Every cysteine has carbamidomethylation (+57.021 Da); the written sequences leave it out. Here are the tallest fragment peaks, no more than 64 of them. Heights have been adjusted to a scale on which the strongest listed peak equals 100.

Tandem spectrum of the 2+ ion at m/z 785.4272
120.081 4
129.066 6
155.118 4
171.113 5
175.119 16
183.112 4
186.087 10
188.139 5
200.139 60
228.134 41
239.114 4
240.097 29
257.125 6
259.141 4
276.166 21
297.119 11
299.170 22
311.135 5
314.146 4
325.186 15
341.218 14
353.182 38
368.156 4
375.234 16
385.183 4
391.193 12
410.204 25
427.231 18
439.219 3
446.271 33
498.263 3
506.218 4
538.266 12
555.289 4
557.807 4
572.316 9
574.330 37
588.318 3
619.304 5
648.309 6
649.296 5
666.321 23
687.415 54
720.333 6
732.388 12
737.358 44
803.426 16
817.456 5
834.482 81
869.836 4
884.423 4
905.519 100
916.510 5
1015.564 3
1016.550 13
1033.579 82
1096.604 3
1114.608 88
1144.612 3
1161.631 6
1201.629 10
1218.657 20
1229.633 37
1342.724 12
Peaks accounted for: 175.119 (y1+), 391.193 (y3+), 506.218 (y4+), 619.304 (y5+), 732.388 (y6+), 803.426 (y7+), 916.510 (y8+), 1114.608 (y10+), 557.807 (y10++), 1229.633 (y11+), 1342.724 (y12+), 228.134 (b2+), 341.218 (b3+), 1096.604 (y10-H2O+), 439.219 (b4-NH3+), 200.139 (a2+)
Possible identities:
- NLIDPTLALLDSER 99%
Modifications: none | Elemental formula: C68H116N18O24 | Precursor error: -0.7 ppm | Bonds covered: 10 of 13 | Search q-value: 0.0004 | Neutral mass: 1568.840 Da

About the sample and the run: Proteolytic enzyme: trypsin. Data acquired on Orbitrap Fusion.